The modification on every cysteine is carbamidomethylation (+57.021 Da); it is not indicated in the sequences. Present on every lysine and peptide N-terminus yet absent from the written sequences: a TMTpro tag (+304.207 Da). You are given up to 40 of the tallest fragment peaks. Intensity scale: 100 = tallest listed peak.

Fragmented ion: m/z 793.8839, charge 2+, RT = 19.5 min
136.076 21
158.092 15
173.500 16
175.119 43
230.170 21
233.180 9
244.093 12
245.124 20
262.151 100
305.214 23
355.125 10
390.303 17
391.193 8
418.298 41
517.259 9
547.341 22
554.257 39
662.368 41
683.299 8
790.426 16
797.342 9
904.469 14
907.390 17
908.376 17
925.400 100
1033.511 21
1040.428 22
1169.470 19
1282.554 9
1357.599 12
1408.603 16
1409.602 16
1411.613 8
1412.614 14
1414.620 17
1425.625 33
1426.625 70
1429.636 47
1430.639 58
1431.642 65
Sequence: LEDQNEYESR (very strong, 99%)
Mods: only the fixed ones
Molecular formula: C60[13C]7H104N16[15N]2O26
Calculated monoisotopic mass: 1585.7545 Da
Explained intensity: 60%
Backbone bonds with an ion: 9 of 9
Protein: Oxysterol-binding protein (Osbpl9, A0A8I6ANM6)
Organism: Rattus norvegicus
Order not shown by the fragments: none
Identified fragments:
ion	m/z
imm. Y	136.08
y1-17	158.09
y1	175.12
internal DQ	244.09
y2-17	245.12
y2	262.15
whole tag	305.21
a1	390.30
y3	391.19
b1	418.30
b2	547.34
y4	554.26
b3	662.37
y5	683.30
b4	790.43
y6	797.34
b5	904.47
y7-18	907.39
y7-17	908.38
y7	925.40
b6	1033.51
y8	1040.43
y9	1169.47

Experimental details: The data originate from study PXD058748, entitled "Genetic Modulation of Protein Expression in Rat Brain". Source organism: Rattus norvegicus. Recorded for this sample: material: whole brain. Enzymatic digestion was performed using trypsin. Acquisition details: instrument Orbitrap Fusion, fragmentation HCD.